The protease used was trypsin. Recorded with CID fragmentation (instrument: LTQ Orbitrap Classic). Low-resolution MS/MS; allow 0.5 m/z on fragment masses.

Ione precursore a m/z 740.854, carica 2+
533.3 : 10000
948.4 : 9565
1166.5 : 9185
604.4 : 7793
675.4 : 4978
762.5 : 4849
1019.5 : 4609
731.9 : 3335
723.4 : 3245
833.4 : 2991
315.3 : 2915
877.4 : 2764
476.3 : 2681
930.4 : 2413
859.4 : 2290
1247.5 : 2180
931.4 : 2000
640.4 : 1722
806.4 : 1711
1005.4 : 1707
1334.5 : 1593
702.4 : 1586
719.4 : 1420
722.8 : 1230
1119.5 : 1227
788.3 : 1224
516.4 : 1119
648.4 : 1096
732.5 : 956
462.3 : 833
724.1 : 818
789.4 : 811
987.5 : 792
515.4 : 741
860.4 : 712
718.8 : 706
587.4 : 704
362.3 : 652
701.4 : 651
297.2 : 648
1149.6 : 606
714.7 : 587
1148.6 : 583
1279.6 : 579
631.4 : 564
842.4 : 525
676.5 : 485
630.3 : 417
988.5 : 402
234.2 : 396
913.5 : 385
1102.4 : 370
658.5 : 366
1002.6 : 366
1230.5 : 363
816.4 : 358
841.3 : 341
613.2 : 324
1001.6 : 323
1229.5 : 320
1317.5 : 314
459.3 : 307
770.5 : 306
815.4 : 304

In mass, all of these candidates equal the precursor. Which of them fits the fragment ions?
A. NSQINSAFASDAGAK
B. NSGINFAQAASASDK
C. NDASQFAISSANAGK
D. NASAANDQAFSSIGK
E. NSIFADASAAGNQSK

Answer: E
The b and y ions that match come to 4 for A, 3 for B, 2 for C, 5 for D and 23 for E.

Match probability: 99%
Peak assignments:
  234.2 y2
  297.2 b3-H2O
  315.3 b3
  362.3 y3
  459.3 y4-NH3
  462.3 b4
  476.3 y4
  516.4 b5-NH3 or y5-NH3
  533.3 b5 or y5
  587.4 y6-NH3
  604.4 y6
  630.3 b6-H2O
  640.4 y13^2
  648.4 b6
  675.4 y7
  676.5 y7 13C
  701.4 b7-H2O
  702.4 b7-NH3
  719.4 b7
  731.9 precursor-H2O^2
  762.5 y8
  788.3 b8-H2O
  806.4 b8
  815.4 y9-H2O
  816.4 y9-NH3
  833.4 y9
  859.4 b9-H2O
  877.4 b9
  930.4 b10-H2O or y10-H2O
  948.4 y10
  987.5 b11-H2O
  1001.6 y11-H2O
  1005.4 b11
  1019.5 y11
  1102.4 b12-NH3
  1119.5 b12
  1148.6 y12-H2O
  1149.6 y12-NH3
  1166.5 y12
  1229.5 b13-H2O
  1230.5 b13-NH3
  1247.5 b13
  1279.6 y13
  1334.5 b14